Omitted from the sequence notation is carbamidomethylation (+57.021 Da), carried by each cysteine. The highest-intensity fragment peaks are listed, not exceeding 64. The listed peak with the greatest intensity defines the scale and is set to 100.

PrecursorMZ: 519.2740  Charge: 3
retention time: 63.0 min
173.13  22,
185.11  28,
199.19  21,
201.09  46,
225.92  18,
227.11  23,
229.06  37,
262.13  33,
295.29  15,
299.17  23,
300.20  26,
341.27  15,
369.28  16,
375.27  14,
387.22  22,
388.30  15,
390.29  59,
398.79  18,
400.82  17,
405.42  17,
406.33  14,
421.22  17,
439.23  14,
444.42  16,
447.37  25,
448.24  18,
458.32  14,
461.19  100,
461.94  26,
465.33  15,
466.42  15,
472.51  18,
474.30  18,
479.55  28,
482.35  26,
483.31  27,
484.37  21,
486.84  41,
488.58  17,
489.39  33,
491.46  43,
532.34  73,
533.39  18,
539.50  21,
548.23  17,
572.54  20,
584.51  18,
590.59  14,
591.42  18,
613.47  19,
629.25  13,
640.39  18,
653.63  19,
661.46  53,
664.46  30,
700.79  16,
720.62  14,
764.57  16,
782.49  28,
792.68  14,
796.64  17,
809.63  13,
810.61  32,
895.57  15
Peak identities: y2 +SR 262.13, y3 +Q 390.29, y4 +A 461.19, y5 +A 532.34, y6 +E 661.46, y8²⁺ +LL 444.42, y13²⁺ 664.46, b2 +DL 229.06, b3 +A 300.20, b4 +S 387.22, b8 782.49, b9 +L 895.57, b11²⁺ +EA 548.23, b11-H2O²⁺ 539.50, a2 201.09, y5 M+1 533.39
Proposed peptide: DLASQGPLLEAAQSR
Chance of being right: 0.99
Calculated mass: 1554.8002 Da; Precursor mass error: -0.0 ppm; Observed mass: 1554.800 Da; Order not fixed by the main ion series: D1-L2, Q5-P7, S14-R15

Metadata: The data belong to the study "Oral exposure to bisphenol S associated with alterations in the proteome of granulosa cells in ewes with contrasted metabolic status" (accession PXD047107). Sample organism: Ovis aries. Enzyme: trypsin. Data acquired on LTQ Orbitrap Velos. Fragment masses are of low resolution, good to about 0.5 m/z.